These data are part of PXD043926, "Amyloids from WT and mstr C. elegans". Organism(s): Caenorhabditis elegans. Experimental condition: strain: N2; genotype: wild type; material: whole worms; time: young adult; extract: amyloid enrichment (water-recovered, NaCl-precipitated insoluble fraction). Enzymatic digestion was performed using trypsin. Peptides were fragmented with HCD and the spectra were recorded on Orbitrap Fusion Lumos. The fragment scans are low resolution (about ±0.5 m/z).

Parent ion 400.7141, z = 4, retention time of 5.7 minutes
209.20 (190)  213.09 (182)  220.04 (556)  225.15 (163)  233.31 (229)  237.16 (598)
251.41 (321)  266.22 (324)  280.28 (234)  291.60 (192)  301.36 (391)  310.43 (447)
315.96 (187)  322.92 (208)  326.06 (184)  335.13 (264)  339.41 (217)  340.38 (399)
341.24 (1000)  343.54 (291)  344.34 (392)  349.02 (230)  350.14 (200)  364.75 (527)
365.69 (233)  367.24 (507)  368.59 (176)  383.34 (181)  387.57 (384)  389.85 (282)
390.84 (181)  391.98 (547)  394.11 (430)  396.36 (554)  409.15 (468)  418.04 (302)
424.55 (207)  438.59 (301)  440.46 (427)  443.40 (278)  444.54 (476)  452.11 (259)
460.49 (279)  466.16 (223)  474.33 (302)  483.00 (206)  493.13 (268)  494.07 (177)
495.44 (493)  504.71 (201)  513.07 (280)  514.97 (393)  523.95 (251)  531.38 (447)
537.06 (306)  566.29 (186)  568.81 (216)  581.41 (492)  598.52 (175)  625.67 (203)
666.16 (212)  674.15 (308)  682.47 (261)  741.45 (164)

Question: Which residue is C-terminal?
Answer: That is lysine (K).

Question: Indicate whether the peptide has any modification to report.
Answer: Nope.

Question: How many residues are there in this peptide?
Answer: 14 residues.

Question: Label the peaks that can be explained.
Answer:
- a2, 209.20
- b4²⁺, 233.31
- b2, 237.16
- y2-H2O, 266.22
- y3, 341.24
- prec-H2O⁴⁺, 396.36
- b7²⁺, 409.15
- y4, 440.46
- b9²⁺, 523.95
- y12²⁺, 682.47

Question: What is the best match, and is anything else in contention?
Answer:
- VHLDKSHQTNVGHK (99%)

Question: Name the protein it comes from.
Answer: Small ribosomal subunit protein eS7 (rps-7, Q23312), residues 156 to 169.

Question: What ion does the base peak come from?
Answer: m/z 341.24 is y3: the last 3 residues (GHK), charge 1+.

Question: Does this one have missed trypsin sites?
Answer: It contains 1, located after K5.

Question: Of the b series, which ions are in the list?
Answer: b2, b4, b7 and b9.